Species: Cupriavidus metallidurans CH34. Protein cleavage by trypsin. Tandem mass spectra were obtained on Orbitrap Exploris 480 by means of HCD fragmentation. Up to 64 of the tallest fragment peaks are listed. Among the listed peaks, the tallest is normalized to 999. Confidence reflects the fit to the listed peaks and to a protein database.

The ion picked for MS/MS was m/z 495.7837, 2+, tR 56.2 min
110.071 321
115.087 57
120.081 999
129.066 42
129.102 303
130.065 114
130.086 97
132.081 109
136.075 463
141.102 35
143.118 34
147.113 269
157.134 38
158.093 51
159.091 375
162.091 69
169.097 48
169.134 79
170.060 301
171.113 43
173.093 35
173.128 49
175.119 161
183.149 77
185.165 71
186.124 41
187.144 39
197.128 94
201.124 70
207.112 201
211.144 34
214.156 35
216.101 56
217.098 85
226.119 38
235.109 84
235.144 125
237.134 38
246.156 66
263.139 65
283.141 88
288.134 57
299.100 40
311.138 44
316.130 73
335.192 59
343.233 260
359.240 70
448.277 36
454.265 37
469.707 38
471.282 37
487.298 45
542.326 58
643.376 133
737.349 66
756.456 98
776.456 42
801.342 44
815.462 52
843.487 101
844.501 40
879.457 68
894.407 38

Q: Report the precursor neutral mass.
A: Using (m/z − 1.00728) × 2, the mass is 989.553 Da.

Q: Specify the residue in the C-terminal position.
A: The residue is lysine (K).

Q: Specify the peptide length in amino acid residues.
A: 9 residues.

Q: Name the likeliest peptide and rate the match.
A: FSLTAQPVK - very high

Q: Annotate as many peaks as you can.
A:
* 120.081 = Imm-F
* 129.102 = y1-H2O
* 130.086 = y1-NH3
* 147.113 = y1
* 207.112 = a2
* 217.098 = b2-H2O
* 235.109 = b2
* 343.233 = y3
* 454.265 = y4-NH3
* 542.326 = y5
* 643.376 = y6
* 756.456 = y7
* 843.487 = y8

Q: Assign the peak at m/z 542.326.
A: m/z 542.326: y5, the last 5 residues (AQPVK), charge 1+.